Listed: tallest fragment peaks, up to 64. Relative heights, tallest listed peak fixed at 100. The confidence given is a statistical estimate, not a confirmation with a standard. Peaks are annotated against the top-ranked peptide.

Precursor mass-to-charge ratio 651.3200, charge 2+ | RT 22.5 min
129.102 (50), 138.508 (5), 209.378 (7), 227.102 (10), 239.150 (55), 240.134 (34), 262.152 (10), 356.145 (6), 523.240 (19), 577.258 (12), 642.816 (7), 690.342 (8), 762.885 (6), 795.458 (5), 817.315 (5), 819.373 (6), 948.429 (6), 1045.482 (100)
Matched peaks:
- 262.152: y2
- 577.258: y5
- 690.342: y6
- 948.429: y8
- 1045.482: y9
- 523.240: y9++
- 239.150: b2-H2O
- 240.134: b2-NH3
- 227.102: internal PE
- 356.145: internal PEE
Peptide candidates:
#1 QKPEEIGEESR (secure, 99%)
Precursor mass error: -0.4 ppm
Matched intensity: 74%
Backbone bonds with an ion: 5 of 10
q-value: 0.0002
Protein match: Golgin subfamily B member 1 (GOLGB1, Q14789)
Stretches of unproven order: Q1-K2, G7-E9, S10-R11

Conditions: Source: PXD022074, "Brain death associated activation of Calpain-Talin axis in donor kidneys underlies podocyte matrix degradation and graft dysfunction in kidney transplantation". Organism of origin: Homo sapiens. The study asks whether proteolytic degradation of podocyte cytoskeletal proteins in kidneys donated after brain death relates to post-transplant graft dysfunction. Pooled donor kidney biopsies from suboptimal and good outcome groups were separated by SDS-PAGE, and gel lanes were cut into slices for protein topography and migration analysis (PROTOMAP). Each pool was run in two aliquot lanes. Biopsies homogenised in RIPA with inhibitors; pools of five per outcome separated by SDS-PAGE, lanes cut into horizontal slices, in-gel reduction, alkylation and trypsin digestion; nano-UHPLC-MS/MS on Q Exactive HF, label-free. Conditions of this sample: run type: fraction series; material: kidney cortex biopsy, pooled; fraction: gel slice 03. The proteins had been digested by trypsin. Mass spectrometer: Q Exactive HF.